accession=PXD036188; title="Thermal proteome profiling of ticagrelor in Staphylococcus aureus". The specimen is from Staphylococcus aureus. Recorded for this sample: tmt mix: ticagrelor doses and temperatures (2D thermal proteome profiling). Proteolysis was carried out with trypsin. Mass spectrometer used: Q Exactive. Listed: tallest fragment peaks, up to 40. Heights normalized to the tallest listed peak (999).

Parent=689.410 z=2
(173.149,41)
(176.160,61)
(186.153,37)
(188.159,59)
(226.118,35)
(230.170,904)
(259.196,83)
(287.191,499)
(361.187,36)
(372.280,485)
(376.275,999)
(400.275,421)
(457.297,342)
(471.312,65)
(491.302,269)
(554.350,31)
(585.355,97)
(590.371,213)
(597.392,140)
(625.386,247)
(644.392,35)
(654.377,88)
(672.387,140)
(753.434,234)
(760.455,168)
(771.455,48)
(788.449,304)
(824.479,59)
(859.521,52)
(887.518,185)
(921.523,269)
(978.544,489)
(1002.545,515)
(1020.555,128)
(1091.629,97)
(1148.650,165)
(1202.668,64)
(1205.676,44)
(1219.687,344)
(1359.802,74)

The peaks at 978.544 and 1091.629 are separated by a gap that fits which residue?
The two peaks differ by 113.085; this matches leucine or isoleucine (L/I), residue mass 113.084.

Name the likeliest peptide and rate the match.
(tmt)-GIGPAYVDK(tmt) [0.99]

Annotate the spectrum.
376.275 [y1], 230.170 [whole tag], 1002.545 [b8], 287.191 [b1], 978.544 [y7], 372.280 [a2], 400.275 [b2], 457.297 [b3], 788.449 [b6], 491.302 [y2], 921.523 [y6], 625.386 [b5], 753.434 [y4], 590.371 [y3], 887.518 [b7], 760.455 [a6], 597.392 [a5], 1091.629 [y8], 259.196 [a1], 859.521 [a7], 226.118 [int(GPA)], 554.350 [b4]

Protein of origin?
Adenylosuccinate synthetase (purA, P65884), residues 131 to 139.

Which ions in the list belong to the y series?
y1, y2, y3, y4, y6, y7 and y8.

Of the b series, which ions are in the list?
b1, b2, b3, b4, b5, b6, b7 and b8.